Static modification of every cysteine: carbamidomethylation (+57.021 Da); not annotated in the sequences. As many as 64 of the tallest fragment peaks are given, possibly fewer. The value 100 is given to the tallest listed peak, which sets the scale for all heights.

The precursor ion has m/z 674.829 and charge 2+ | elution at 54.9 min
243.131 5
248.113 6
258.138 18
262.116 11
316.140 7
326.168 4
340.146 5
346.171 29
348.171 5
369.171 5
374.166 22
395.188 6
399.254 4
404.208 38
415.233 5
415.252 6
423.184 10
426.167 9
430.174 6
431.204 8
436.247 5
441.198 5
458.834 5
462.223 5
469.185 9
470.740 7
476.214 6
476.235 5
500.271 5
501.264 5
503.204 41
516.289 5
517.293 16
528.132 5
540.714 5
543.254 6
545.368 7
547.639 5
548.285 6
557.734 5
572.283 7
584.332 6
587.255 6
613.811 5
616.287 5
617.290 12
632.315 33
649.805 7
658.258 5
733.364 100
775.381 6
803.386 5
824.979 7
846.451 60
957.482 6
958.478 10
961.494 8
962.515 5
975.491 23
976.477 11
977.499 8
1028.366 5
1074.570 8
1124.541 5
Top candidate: [Gln->pyro-Glu]-QYVELTDLEQK
Reliability: secure
Alternatives: none found
Elemental formula: C60H93N13O22 | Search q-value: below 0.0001 | Precursor neutral mass: 1347.643 Da | Stretches of unproven order: Q1-Y2, E9-K11
Marked peaks:
ion	m/z
int EL	243.131
y(2)-NH3	258.138
a(3)	346.171
b(3)	374.166
y(3)	404.208
y(4)-NH3	500.271
b(4)	503.204
y(4)	517.293
b(5)	616.287
y(5)	632.315
y(6)	733.364
y(7)	846.451
y(8)-H2O	957.482
y(8)-NH3	958.478
y(8)	975.491
y(9)	1074.570

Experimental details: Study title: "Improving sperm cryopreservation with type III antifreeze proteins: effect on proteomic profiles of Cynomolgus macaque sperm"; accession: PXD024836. The protein sample was treated with trypsin for digestion. Instrument = timsTOF Pro.